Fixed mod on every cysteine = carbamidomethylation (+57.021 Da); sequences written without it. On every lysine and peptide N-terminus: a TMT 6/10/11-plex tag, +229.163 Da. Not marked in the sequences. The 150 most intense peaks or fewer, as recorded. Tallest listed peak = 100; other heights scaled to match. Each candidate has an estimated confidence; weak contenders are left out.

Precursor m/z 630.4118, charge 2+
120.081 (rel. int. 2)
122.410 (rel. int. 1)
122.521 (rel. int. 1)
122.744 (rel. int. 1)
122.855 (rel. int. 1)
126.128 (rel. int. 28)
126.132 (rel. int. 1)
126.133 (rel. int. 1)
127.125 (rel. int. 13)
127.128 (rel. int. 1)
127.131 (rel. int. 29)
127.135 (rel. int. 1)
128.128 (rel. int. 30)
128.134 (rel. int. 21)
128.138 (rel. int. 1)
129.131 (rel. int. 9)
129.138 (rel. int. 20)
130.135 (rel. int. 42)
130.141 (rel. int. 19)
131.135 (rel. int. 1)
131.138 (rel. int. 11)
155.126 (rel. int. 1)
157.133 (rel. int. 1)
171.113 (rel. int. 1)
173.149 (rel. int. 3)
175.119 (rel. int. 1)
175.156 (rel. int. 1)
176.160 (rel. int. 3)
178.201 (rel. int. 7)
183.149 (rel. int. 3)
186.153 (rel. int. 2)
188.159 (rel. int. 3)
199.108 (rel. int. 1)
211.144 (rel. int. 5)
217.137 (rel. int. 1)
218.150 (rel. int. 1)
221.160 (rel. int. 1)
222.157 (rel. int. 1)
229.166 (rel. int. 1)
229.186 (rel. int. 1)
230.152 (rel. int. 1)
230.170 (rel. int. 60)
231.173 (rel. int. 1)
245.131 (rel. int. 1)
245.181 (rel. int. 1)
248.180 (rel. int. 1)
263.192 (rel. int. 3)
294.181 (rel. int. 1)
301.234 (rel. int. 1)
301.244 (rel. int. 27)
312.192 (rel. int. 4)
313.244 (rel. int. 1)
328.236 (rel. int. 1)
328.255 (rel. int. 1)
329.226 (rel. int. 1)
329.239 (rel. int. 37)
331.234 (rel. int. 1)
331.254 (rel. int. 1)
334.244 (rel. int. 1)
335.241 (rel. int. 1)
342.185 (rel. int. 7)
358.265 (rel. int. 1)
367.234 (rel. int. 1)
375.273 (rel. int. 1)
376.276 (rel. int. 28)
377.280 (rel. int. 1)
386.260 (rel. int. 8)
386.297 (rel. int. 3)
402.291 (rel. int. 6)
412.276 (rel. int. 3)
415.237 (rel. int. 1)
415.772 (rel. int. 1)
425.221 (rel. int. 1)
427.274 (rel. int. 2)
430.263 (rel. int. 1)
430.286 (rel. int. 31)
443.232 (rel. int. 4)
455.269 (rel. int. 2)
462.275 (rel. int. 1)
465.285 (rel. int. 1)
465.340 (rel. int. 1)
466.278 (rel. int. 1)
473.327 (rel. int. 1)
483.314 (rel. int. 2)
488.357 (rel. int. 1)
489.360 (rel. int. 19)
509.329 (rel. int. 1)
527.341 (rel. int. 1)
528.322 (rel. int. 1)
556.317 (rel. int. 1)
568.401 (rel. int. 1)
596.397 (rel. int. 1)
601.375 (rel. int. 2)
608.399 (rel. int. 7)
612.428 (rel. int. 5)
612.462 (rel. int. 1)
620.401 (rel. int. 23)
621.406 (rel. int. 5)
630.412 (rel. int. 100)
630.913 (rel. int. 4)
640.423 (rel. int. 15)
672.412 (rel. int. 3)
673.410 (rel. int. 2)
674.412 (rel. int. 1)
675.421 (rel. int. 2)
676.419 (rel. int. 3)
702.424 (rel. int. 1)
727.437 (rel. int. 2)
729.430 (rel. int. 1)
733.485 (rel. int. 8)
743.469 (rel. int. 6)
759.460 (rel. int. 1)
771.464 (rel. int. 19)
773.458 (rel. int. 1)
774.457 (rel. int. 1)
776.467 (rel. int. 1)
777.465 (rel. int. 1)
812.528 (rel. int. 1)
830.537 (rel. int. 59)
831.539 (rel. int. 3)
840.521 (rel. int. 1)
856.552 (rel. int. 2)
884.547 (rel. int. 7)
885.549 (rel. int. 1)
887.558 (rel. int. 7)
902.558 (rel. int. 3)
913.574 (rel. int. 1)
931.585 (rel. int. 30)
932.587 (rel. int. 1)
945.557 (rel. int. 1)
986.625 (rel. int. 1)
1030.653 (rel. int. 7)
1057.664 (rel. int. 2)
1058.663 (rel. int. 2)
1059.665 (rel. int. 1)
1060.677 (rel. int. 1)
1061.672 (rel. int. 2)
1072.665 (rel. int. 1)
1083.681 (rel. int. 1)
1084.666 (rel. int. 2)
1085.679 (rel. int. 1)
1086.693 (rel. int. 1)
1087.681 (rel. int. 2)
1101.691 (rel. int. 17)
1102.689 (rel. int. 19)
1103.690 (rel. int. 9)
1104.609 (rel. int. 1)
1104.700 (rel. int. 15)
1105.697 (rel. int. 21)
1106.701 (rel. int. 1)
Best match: VTPLMIK - 0.85; VTPIMLK - 0.10
The sequence fits with Ile and with Leu.
PTMs: only the fixed ones
Calculated mass: 1258.8089 Da
Explained intensity: 78%
Neutral mass: 1258.809 Da
Explained peaks under the best match: [(376.28, "y1 +K"), (489.36, "y2 +I"), (620.40, "y3 +M"), (733.49, "y4 +L"), (830.54, "y5 +P"), (415.77, "y5++"), (931.59, "y6 +T"), (329.24, "b1 +V"), (430.29, "b2 +T"), (527.34, "b3 +P"), (640.42, "b4 +L"), (771.46, "b5 +M"), (884.55, "b6 +I"), (358.27, "y1-H2O"), (913.57, "y6-H2O"), (412.28, "b2-H2O"), (509.33, "b3-H2O"), (301.24, "a1"), (402.29, "a2"), (612.43, "a4"), (743.47, "a5"), (856.55, "a6"), (630.41, "parent++"), (171.11, "internal TP-CO"), (183.15, "internal PL-CO"), (199.11, "internal TP"), (211.14, "internal PL"), (217.14, "internal LM-CO"), (245.13, "internal LM"), (294.18, "internal TPL-H2O"), (312.19, "internal TPL"), (342.19, "internal PLM"), (443.23, "internal TPLM"), (455.27, "internal PLMI"), (230.17, "intact tag"), (126.13, "tag reporter"), (126.13, "tag reporter"), (126.13, "tag reporter"), (127.13, "tag reporter"), (127.13, "tag reporter"), (127.13, "tag reporter"), (127.14, "tag reporter"), (128.13, "tag reporter"), (128.13, "tag reporter"), (128.14, "tag reporter"), (129.13, "tag reporter"), (129.14, "tag reporter"), (130.14, "tag reporter"), (130.14, "tag reporter"), (131.14, "tag reporter"), (131.14, "tag reporter"), (231.17, "intact tag M+1"), (377.28, "y1 M+1"), (621.41, "y3 M+1"), (630.91, "parent++ M+1"), (831.54, "y5 M+1"), (885.55, "b6 M+1"), (932.59, "y6 M+1")]

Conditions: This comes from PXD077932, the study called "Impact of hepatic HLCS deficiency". Material from Mus musculus was analysed. Sample conditions: run type: fraction series; material: liver; genotype: Hlcs floxed; time: 24 h fasted; tmt mix: eGFP-injected control and iCre-injected Hlcs liver knockout; fraction: 24. The peptides come from proteins digested with trypsin. Note that the data were acquired on Orbitrap Fusion Lumos with HCD fragmentation.